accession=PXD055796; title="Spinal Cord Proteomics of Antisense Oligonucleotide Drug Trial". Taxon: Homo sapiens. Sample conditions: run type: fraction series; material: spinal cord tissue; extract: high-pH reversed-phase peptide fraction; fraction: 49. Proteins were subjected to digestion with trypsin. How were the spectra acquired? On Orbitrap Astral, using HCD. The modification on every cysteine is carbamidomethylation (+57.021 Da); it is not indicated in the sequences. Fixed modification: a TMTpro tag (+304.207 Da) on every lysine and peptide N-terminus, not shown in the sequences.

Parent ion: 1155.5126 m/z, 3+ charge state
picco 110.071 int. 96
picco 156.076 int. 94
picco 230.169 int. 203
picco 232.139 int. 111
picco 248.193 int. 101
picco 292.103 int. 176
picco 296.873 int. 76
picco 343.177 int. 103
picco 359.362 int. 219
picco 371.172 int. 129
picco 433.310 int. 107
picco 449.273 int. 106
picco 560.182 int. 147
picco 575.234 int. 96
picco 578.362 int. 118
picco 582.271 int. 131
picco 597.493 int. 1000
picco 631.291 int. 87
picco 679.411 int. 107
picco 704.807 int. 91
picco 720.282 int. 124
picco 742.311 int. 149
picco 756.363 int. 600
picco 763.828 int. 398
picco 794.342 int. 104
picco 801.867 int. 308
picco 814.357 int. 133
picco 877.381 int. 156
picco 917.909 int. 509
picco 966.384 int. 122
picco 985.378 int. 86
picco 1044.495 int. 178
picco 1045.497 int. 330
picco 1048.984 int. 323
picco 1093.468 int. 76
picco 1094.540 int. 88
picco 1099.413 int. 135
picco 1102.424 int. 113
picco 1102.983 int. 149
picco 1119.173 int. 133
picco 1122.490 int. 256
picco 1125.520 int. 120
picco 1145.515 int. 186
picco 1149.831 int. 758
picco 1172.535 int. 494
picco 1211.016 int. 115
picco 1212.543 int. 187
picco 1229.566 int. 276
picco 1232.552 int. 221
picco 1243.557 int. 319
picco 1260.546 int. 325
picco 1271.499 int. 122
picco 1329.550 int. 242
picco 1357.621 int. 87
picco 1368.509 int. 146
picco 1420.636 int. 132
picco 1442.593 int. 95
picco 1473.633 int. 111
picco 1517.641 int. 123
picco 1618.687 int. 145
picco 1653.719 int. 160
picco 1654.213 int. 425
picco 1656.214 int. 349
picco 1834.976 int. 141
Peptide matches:
* GSGVGECGDHPCLPNPCHGGAPCQNLEAGR 0.90
Molecular formula: C133[13C]7H219N45[15N]2O48S4 | Error: -1.1 ppm | Backbone bonds with an ion: 10 of 29 | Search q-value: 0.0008 | Protein match: Agrin (AGRN, O00468) | Species: Homo sapiens | Precursor neutral mass: 3463.516 Da | Residues whose order the peaks leave open: G1-S2, G3-H10, P14-P16, C17-H18, G20-A21, P22-A28, G29-R30
Matched peaks:
picco 110.071 int. 96 <imm. H>
picco 156.076 int. 94 <unknown>
picco 230.169 int. 203 <unknown>
picco 232.139 int. 111 <y2>
picco 248.193 int. 101 <unknown>
picco 292.103 int. 176 <unknown>
picco 296.873 int. 76 <unknown>
picco 343.177 int. 103 <unknown>
picco 359.362 int. 219 <unknown>
picco 371.172 int. 129 <int. PCL>
picco 433.310 int. 107 <unknown>
picco 449.273 int. 106 <b2>
picco 560.182 int. 147 <unknown>
picco 575.234 int. 96 <unknown>
picco 578.362 int. 118 <unknown>
picco 582.271 int. 131 <int. PCLPN>
picco 597.493 int. 1000 <unknown>
picco 631.291 int. 87 <unknown>
picco 679.411 int. 107 <unknown>
picco 704.807 int. 91 <unknown>
picco 720.282 int. 124 <unknown>
picco 742.311 int. 149 <int. PCQNLE>
picco 756.363 int. 600 <unknown>
picco 763.828 int. 398 <y14 2+>
picco 794.342 int. 104 <unknown>
picco 801.867 int. 308 <unknown>
picco 814.357 int. 133 <unknown>
picco 877.381 int. 156 <unknown>
picco 917.909 int. 509 <y17 2+>
picco 966.384 int. 122 <unknown>
picco 985.378 int. 86 <unknown>
picco 1044.495 int. 178 <y9>
picco 1045.497 int. 330 <unknown>
picco 1048.984 int. 323 <unknown>
picco 1093.468 int. 76 <unknown>
picco 1094.540 int. 88 <unknown>
picco 1099.413 int. 135 <unknown>
picco 1102.424 int. 113 <unknown>
picco 1102.983 int. 149 <y20 2+>
picco 1119.173 int. 133 <unknown>
picco 1122.490 int. 256 <unknown>
picco 1125.520 int. 120 <unknown>
picco 1145.515 int. 186 <unknown>
picco 1149.831 int. 758 <p-NH3 3+>
picco 1172.535 int. 494 <y11>
picco 1211.016 int. 115 <b21 2+>
picco 1212.543 int. 187 <y12-NH3>
picco 1229.566 int. 276 <y12>
picco 1232.552 int. 221 <a10>
picco 1243.557 int. 319 <unknown>
picco 1260.546 int. 325 <b10>
picco 1271.499 int. 122 <unknown>
picco 1329.550 int. 242 <unknown>
picco 1357.621 int. 87 <b11>
picco 1368.509 int. 146 <unknown>
picco 1420.636 int. 132 <unknown>
picco 1442.593 int. 95 <unknown>
picco 1473.633 int. 111 <unknown>
picco 1517.641 int. 123 <b12>
picco 1618.687 int. 145 <unknown>
picco 1653.719 int. 160 <unknown>
picco 1654.213 int. 425 <unknown>
picco 1656.214 int. 349 <unknown>
picco 1834.976 int. 141 <unknown>